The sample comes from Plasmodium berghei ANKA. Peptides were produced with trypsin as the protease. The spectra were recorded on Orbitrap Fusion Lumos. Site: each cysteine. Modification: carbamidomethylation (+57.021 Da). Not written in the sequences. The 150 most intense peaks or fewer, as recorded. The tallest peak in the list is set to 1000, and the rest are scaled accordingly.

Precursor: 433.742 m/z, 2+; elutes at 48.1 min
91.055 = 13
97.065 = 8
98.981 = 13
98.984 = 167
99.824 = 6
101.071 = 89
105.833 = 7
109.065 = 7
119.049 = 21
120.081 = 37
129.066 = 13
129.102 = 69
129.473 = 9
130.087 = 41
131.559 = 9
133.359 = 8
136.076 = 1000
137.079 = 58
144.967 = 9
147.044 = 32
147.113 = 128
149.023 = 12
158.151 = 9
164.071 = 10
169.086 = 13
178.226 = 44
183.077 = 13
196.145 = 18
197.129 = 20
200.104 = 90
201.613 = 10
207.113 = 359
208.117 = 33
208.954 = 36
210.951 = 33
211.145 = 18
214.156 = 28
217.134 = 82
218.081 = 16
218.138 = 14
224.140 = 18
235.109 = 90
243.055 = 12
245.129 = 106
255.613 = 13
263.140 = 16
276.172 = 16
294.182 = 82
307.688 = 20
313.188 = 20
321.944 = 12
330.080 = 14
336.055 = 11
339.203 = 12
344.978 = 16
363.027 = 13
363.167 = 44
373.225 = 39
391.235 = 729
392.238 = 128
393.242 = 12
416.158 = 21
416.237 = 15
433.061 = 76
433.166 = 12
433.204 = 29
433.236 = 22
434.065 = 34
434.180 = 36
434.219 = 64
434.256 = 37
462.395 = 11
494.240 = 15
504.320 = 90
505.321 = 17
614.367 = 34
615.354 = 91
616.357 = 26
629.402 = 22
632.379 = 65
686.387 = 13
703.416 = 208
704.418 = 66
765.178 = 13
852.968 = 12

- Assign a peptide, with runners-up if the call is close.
  * YAQIPFK	very strong

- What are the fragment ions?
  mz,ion
147.113,y1
294.182,y2
391.235,y3
504.320,y4
632.379,y5
703.416,y6
235.109,b2
363.167,b3
129.102,y1-H2O
130.087,y1-NH3
276.172,y2-H2O
373.225,y3-H2O
615.354,y5-NH3
686.387,y6-NH3
207.113,a2
200.104,AQ internal
211.145,IP internal
217.134,PF-CO internal
245.129,PF internal
313.188,AQI internal
339.203,QIP internal
101.071,immonium Q
120.081,immonium F
136.076,immonium Y
137.079,immonium Y M+1
208.117,a2 M+1
218.138,PF-CO internal M+1
392.238,y3 M+1
393.242,y3 M+2
505.321,y4 M+1
616.357,y5-NH3 M+1
704.418,y6 M+1

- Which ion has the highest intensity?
  What appears at m/z 136.076 is immonium Y, namely the immonium ion of tyrosine.

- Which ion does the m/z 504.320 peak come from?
  Peak at m/z 504.320, assigned y4: the last 4 residues (IPFK), charge 1+.

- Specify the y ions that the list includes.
  y1, y2, y3, y4, y5 and y6.